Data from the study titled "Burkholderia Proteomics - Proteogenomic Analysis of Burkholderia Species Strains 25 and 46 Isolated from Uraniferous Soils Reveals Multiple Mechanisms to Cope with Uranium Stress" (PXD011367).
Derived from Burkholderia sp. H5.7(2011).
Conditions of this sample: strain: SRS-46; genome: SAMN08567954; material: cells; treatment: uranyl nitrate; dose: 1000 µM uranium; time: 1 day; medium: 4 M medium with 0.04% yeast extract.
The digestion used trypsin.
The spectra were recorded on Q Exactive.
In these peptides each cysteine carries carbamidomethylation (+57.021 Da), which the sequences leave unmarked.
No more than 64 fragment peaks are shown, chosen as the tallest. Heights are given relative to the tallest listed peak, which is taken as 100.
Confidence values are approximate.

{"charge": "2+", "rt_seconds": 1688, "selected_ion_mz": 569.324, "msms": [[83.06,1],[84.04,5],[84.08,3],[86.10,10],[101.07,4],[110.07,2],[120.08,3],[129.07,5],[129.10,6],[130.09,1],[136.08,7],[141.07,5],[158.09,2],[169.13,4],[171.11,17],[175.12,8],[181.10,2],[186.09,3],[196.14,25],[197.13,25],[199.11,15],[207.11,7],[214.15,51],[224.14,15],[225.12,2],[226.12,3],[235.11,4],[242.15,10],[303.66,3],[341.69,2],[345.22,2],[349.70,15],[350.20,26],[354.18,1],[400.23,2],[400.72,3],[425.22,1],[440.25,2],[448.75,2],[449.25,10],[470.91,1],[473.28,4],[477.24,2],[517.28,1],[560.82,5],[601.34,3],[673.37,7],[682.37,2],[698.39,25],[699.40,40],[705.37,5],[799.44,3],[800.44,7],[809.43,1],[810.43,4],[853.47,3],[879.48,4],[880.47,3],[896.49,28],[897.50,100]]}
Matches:
1. QLPTPQQAVR	secure, 99%
Elemental formula: C49H84N16O15
Theoretical neutral mass: 1136.6302 Da
Share of listed intensity explained: 35%
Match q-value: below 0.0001
Measured neutral mass: 1136.633 Da
Residues the ladder does not order: Q1-L2, A8-V9
Explained peaks: 84.04 = Q-NH3 immonium | 86.10 = L/I immonium | 101.07 = a1 | 158.09 = y1-NH3 | 175.12 = y1 | 214.15 = a2 | 224.14 = b2-H2O | 225.12 = b2-NH3 | 242.15 = b2 | 345.22 = y3 | 349.70 = y6²⁺ | 354.18 = int PQQ | 400.23 = y7²⁺ | 440.25 = b4 | 448.75 = y8²⁺ | 473.28 = y4 | 601.34 = y5 | 698.39 = y6 | 799.44 = y7 | 896.49 = y8